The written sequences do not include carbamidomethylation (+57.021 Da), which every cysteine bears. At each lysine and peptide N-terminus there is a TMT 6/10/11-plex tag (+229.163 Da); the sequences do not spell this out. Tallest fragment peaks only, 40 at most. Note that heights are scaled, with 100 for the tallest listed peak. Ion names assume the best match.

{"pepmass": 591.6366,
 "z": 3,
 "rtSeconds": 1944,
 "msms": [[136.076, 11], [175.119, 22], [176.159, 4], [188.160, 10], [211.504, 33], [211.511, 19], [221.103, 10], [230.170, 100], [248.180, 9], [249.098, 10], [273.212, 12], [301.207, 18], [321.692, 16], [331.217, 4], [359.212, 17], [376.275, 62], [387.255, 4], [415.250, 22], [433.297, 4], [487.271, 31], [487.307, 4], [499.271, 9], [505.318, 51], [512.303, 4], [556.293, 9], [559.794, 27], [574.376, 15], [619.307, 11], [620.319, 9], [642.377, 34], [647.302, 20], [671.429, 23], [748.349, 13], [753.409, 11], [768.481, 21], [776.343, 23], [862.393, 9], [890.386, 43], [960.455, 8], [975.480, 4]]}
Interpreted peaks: [(376.275, "y1 +K"), (505.318, "y2 +E"), (642.377, "y3 +H"), (321.692, "y3^2"), (359.212, "b1 +E"), (487.271, "b2 +Q"), (647.302, "b3 +C"), (776.343, "b4 +E"), (890.386, "b5 +N"), (487.307, "y2-18"), (753.409, "y4-17"), (331.217, "a1"), (619.307, "a3"), (748.349, "a4"), (862.393, "a5"), (230.170, "intact tag")]
Candidate: EQCENLQHEK, secure, 99%
PTMs: only the fixed ones; Share of listed intensity explained: 59%; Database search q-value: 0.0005; Protein: GRIP and coiled-coil domain-containing protein 2 (Gcc2, Q8CHG3); Position in protein: 459-468; Measured neutral mass: 1771.888 Da; Order taken from the database: L6-Q7

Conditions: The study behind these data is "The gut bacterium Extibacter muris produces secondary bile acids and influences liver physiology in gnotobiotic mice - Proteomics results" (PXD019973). The sample comes from Mus musculus. Liver lysed in urea/CHAPS buffer, desalted, TMT-10-plex labelled; nano-UPLC (C18, 150 min gradient) on Q Exactive HF; search against mouse UniProt in ProteomeDiscoverer 2.2. The sample: material: liver. Proteins were subjected to digestion with trypsin. These spectra were measured on Q Exactive HF.